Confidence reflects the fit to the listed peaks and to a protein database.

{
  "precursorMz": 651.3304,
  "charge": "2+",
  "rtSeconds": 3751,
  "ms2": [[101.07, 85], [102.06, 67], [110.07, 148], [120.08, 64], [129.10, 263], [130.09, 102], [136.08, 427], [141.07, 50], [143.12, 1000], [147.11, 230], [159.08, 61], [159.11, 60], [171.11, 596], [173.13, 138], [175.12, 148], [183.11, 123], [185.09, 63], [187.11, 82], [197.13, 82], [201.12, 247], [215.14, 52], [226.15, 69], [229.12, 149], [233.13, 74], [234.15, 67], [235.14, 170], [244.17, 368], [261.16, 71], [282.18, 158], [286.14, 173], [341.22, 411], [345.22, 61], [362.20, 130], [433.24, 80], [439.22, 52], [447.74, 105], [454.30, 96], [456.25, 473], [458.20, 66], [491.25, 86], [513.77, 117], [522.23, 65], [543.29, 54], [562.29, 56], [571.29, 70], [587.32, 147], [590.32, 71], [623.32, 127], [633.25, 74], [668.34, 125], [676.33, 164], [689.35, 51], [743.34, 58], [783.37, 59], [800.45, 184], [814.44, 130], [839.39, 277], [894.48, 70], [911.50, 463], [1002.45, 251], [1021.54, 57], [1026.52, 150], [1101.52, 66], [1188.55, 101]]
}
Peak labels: [(147.11, "y1"), (234.15, "y2"), (491.25, "y5"), (590.32, "y6"), (800.45, "y8"), (1188.55, "y12"), (229.12, "b2"), (286.14, "b3"), (129.10, "y1-H2O"), (130.09, "y1-NH3"), (201.12, "a2")]
Suggested sequence: LN[Deamidated]GTDPIVAADSK
Probability: 90%
Not ruled out: none
Modified residues: deamidation on N2 | Chemical formula: C55H92N14O22 | Theoretical neutral mass: 1300.6511 Da | Matched intensity: 17% | Bond coverage: 8 of 12 | Order not fixed by the main ion series: T4-D5, P6-I7, A9-D11

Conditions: The analysed material came from Mus musculus. Proteins were proteolysed with trypsin. Spectra were recorded on Q Exactive Plus using HCD fragmentation.